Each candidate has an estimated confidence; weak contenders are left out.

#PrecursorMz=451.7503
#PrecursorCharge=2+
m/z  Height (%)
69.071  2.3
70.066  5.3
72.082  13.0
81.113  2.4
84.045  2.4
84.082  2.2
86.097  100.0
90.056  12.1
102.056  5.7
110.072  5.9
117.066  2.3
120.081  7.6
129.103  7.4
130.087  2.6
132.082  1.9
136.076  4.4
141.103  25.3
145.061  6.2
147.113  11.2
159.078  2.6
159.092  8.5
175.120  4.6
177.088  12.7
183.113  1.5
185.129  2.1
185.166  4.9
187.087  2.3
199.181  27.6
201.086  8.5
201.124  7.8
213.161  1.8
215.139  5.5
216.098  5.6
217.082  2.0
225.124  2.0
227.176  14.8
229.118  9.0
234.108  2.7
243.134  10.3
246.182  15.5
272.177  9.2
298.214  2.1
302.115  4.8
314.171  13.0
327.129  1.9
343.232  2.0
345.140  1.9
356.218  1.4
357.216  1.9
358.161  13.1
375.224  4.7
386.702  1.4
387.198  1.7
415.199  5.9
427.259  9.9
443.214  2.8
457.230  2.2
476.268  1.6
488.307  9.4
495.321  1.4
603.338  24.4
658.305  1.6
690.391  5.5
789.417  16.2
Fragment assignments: 72.082 (imm V), 84.045 (imm E-H2O), 84.082 (imm K-NH3), 86.097 (imm L/I), 102.056 (imm E), 129.103 (y1-H2O), 130.087 (y1-NH3), 147.113 (y1), 159.092 (imm W), 201.124 (DL-CO internal), 215.139 (LE-CO internal), 225.124 (LE-H2O internal), 229.118 (DL internal), 243.134 (LE internal), 246.182 (y2), 272.177 (a2), 302.115 (WD internal), 357.216 (y3-H2O), 358.161 (DLE internal), 375.224 (y3), 386.702 (y6-NH3²⁺), 387.198 (a3), 415.199 (b3), 457.230 (DLEV internal), 488.307 (y4), 603.338 (y5), 789.417 (y6)
Best candidate: IWDLEVK (90%)
Modified residues: none
Theoretical neutral mass: 901.4909 Da
Bonds covered: 6 of 6
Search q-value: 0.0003
Protein's organism: Sordaria macrospora
Precursor neutral mass: 901.486 Da
Stretches of unproven order: none

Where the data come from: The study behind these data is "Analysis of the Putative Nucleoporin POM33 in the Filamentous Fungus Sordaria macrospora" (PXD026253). Organism: Sordaria macrospora. Sample conditions: material: mycelium; medium: biomalt maize medium (BMM), liquid; time: 3 days growth; extract: anti-TagRFP-T pulldown, in-gel tryptic digest. Enzymatic digestion was performed using trypsin. For these measurements the instrument was Q Exactive HF. Processing: isotope clusters collapsed and converted to charge 1; other peaks left as measured.